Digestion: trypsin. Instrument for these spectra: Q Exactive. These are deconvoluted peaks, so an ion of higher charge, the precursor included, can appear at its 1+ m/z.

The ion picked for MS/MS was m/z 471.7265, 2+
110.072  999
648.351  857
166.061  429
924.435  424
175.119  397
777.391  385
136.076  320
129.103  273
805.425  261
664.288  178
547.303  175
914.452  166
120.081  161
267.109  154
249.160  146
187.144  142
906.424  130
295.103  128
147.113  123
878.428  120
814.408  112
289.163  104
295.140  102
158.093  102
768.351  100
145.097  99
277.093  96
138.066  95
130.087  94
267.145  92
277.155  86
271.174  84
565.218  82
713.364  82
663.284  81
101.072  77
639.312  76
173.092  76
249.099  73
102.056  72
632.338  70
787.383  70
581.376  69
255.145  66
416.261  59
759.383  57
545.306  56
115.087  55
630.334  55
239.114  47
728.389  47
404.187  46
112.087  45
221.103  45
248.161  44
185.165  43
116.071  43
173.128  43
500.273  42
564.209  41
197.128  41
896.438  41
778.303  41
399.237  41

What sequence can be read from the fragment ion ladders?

The precursor, m/z 471.7265 with charge state 2+, has neutral mass 941.438 Da.

y series, read from the C-terminus, starting from water plus a proton (19.018):
y1 175.119: +156.101 = R
y3 416.261: +241.142 = a gap that fits L/I + Q (order open)
y4 547.303: +131.042 = M
y5 648.351: +101.048 = T
y6 777.391: +129.040 = E
Beyond the last y ion, up to the whole peptide (MH+): 165.05 = H with the terminal +27.99

For the b series, read from the N-terminus and start from a proton (1.007):
b1 166.061: +165.054 = H with the terminal +27.99
b2 295.103: +129.042 = E

What the steps support is (fo)-HETM<241.142>R; they leave the rest open.

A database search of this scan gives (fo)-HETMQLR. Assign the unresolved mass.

Gap 241.142 -> QL (241.143)
The peptide's calculated mass is 941.439 Da.

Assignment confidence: 85%
Fragment matches: 110.072 [imm. H] | 648.351 [y5] | 166.061 [b1] | 175.119 [y1] | 777.391 [y6] | 547.303 [y4] | 267.109 [a2] | 295.103 [b2] | 158.093 [y1-NH3] | 277.093 [b2-H2O] | 138.066 [a1] | 271.174 [y2-NH3] | 101.072 [imm. Q] | 102.056 [imm. E] | 416.261 [y3] | 759.383 [y6-H2O] | 630.334 [y5-H2O] | 112.087 [imm. R-NH3] | 399.237 [y3-NH3]